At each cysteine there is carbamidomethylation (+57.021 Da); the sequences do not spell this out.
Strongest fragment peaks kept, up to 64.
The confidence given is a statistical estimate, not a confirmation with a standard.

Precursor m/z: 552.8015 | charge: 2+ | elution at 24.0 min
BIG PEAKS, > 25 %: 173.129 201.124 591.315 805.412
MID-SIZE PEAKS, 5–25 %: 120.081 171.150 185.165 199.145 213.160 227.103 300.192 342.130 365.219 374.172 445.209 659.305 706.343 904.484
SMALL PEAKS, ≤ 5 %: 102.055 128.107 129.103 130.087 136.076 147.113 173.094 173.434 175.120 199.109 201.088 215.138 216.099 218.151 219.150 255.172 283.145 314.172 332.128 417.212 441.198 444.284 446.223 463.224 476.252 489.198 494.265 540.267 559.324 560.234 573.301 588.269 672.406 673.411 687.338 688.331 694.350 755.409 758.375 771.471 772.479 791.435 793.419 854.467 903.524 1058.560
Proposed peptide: SLVVDPEFAK
Est. probability: 0.99
Calculated mass: 1103.5863 Da | Bonds covered: 8 of 9 | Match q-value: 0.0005 | Observed mass: 1103.588 Da
Assigned peaks: {"immonium E": 102.055, "immonium F": 120.081, "y1-H2O": 129.103, "y1-NH3": 130.087, "y1": 147.113, "internal VV-CO": 171.150, "a2": 173.129, "internal LV-CO": 185.165, "internal PE-CO": 199.109, "internal VV": 199.145, "b2": 201.124, "internal LV": 213.160, "y2": 218.151, "internal PE": 227.103, "b3": 300.192, "internal VVD": 314.172, "internal DPE": 342.130, "y3": 365.219, "internal PEF": 374.172, "internal VDPE": 441.198, "internal PEFA": 445.209, "y4-H2O": 476.252, "internal DPEF": 489.198, "y4": 494.265, "y5-H2O": 573.301, "y5": 591.315, "y6-H2O": 688.331, "y6": 706.343, "y7": 805.412, "y8": 904.484}

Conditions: Biological source: Arabidopsis thaliana. RNA polymerase V was affinity purified from an Arabidopsis thaliana T87 cell line stably expressing FLAG-tagged NRPE1 and analysed by LC-MS/MS to confirm its subunit composition, supporting a cryo-EM structure of the Pol V elongation complex bound to KTF1. A single run was acquired. Sample details: strain: T87 cell line; material: cultured cells; genotype: stably expressing 3xFLAG-10xHis-NRPE1 and GFP; extract: anti-FLAG affinity purified Pol V complex; medium: JPL3 medium. Proteins were cut into peptides with trypsin. The measurements used Q Exactive as the mass spectrometer and HCD for fragmentation.